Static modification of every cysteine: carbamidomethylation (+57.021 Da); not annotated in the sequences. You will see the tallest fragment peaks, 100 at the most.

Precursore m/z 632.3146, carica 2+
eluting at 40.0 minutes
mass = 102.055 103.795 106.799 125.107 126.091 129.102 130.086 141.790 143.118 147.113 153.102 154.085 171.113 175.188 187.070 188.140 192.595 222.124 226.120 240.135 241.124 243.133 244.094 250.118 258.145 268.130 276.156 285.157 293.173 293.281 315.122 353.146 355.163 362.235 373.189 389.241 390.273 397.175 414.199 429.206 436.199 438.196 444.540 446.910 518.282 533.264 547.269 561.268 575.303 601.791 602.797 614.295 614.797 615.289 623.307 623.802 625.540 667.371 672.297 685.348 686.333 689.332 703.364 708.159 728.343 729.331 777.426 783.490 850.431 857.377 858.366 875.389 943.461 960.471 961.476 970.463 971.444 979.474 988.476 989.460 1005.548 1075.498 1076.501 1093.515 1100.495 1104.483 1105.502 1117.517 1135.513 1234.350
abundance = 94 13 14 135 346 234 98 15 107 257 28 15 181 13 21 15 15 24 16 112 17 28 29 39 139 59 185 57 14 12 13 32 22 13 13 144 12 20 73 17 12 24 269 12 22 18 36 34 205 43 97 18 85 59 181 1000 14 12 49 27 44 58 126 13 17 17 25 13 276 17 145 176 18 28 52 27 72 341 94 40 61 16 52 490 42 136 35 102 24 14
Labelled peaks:
m/z 147.113: y1 +K
m/z 276.156: y2 +E
m/z 389.241: y3 +L
m/z 518.282: y4 +E
m/z 575.303: y5 +G
m/z 703.364: y6 +Q
m/z 850.431: y7 +F
m/z 979.474: y8 +E
m/z 1093.515: y9 +N
m/z 171.113: b1 +[+42.0106]-K
m/z 285.157: b2 +N
m/z 414.199: b3 +E
m/z 561.268: b4 +F
m/z 689.332: b5 +Q
m/z 875.389: b7 +GE
m/z 438.196: b7++
m/z 988.476: b8 +L
m/z 1117.517: b9 +E
m/z 129.102: y1-H2O
m/z 130.086: y1-NH3
m/z 258.145: y2-H2O
m/z 685.348: y6-H2O
m/z 686.333: y6-NH3
m/z 1075.498: y9-H2O
m/z 268.130: b2-NH3
m/z 397.175: b3-NH3
m/z 672.297: b5-NH3
m/z 728.343: b6-H2O
m/z 857.377: b7-H2O
m/z 858.366: b7-NH3
m/z 970.463: b8-H2O
m/z 971.444: b8-NH3
m/z 1100.495: b9-NH3
m/z 143.118: a1
m/z 623.307: precursor-H2O++
m/z 623.802: precursor-NH3++
m/z 187.070: GE internal
m/z 243.133: EL internal
m/z 244.094: NE internal
m/z 102.055: imm E
Top candidate: [+42.0106]-KNEFQGELEK
Certainty: 0.99
Protein's organism: Homo sapiens; Observed mass: 1262.615 Da; Order taken from the database: none

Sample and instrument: The sample under study is from Homo sapiens. The proteins underwent trypsin digestion. Tandem mass spectra were obtained by HCD.